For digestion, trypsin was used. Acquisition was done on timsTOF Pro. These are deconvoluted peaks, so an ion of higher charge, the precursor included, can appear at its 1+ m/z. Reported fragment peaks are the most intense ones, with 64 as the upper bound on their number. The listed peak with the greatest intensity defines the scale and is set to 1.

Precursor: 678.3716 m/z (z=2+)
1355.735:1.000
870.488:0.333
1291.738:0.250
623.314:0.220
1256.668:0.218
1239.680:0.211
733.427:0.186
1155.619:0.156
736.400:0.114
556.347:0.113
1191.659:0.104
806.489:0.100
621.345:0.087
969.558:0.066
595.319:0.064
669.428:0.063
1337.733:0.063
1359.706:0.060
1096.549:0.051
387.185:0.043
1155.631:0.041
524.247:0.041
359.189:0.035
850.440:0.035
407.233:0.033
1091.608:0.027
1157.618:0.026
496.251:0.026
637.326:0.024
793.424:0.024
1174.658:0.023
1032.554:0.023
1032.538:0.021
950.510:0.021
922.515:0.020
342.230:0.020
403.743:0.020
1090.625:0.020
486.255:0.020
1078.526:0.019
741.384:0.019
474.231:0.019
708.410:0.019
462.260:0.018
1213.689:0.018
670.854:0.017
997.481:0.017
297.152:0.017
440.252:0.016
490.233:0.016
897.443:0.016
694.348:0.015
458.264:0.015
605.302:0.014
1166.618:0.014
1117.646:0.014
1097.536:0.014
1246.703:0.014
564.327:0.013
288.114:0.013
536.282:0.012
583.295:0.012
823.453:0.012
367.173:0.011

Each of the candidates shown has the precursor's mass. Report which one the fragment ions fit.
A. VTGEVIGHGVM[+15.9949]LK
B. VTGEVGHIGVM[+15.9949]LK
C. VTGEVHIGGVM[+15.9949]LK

Candidate C: VTGEVHIGGVM[+15.9949]LK. Matches (b and y ions) = 10 for A, 10 for B and 13 for C.

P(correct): 0.99
Assignments: 387.185 is b4; 407.233 is y3; 458.264 is a5; 486.255 is b5; 556.347 is y6-CH4SO; 595.319 is a6; 605.302 is b6-H2O; 623.314 is b6; 669.428 is y7-CH4SO; 733.427 is y7; 736.400 is b7; 793.424 is b8; 806.489 is y8-CH4SO; 850.440 is b9; 870.488 is y8; 969.558 is y9; 1032.554 is b11-CH4SO; 1078.526 is b11-H2O; 1096.549 is b11; 1155.619 is y11; 1256.668 is y12; 1355.735 is precursor